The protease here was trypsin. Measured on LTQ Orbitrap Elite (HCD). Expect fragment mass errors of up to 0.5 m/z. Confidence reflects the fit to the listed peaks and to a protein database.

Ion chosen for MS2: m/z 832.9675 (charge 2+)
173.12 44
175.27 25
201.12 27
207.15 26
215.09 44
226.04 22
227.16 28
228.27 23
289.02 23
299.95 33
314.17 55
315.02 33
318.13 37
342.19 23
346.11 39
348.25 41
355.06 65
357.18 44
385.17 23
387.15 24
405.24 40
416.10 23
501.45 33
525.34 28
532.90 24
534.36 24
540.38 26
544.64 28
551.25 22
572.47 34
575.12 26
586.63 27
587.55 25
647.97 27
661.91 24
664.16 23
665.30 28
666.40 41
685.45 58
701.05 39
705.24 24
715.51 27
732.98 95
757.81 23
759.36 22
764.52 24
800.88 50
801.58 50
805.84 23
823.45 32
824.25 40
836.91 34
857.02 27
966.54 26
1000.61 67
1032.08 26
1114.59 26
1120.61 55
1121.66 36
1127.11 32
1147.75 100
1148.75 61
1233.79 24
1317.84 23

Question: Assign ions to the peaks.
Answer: 357.18 = y3; 572.47 = y5; 685.45 = y6; 1000.61 = y9; 1147.75 = y10; 1317.84 = y12; 732.98 = y13(2+); 201.12 = b2; 348.25 = b3; 405.24 = b4; 665.30 = b6; 387.15 = b4-H2O; 173.12 = a2; 824.25 = prec-H2O(2+); 1148.75 = y10 iso1

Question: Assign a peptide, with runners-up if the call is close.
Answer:
#1 SIM(+15.99)GIFSLDLSKPIK	near certain, 99%

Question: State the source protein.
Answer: HPrNtr domain-containing protein (Ccel_2245, B8I4T2, Ruminiclostridium cellulolyticum), residues 41 to 55.

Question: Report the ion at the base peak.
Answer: The annotation at m/z 1147.75 is y10, which stands for the last 10 residues (FSLDLSKPIK), charge 1+.

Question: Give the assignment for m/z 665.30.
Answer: The identity of the m/z 665.30 peak is b6: the first 6 residues (SIMGIF), charge 1+.